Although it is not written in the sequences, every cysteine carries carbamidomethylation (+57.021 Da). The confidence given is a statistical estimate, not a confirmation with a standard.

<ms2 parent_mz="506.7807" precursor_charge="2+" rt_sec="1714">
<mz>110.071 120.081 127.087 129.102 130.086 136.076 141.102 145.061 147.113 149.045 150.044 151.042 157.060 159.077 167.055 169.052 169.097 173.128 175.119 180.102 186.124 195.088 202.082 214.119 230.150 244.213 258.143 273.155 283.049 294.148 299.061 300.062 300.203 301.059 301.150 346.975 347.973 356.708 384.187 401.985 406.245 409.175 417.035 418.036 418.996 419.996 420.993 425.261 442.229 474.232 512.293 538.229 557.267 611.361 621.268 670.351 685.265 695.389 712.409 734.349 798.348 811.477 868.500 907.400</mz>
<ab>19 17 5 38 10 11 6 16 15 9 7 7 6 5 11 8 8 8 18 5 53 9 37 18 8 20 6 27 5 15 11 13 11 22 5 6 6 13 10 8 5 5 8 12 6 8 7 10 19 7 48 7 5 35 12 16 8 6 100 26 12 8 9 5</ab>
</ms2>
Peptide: SGGVTVSHLR
Posterior probability: 0.99
PTMs: none | Molecular formula: C42H73N15O14 | Mass error: +0.7 ppm | Backbone bonds with an ion: 7 of 9 | Source protein: pyruvate dehydrogenase (NADP(+)) (EHI_051060, C4LTX6) | Protein's organism: Entamoeba histolytica | Precursor neutral mass: 1011.547 Da | Residues whose order the peaks leave open: S1-G2, H8-L9
Peaks accounted for:
175.119,y1
425.261,y3
512.293,y4
611.361,y5
712.409,y6
356.708,y6^2
811.477,y7
406.245,y7^2
868.500,y8
145.061,b2
202.082,b3
301.150,b4
695.389,y6-17
384.187,b5-18
273.155,a4
214.119,GGV internal
258.143,GVT internal
110.071,immonium H

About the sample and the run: The sample material stems from Entamoeba histolytica HM-1:IMSS. The sample: strain: HM-1:IMSS; material: trophozoites; genotype: HA-EhRacM overexpression; treatment: DSP crosslinking; medium: BIS medium; extract: anti-HA co-immunoprecipitation eluate. Proteins were cut into peptides with trypsin. Tandem mass spectra were obtained on Orbitrap Fusion Lumos.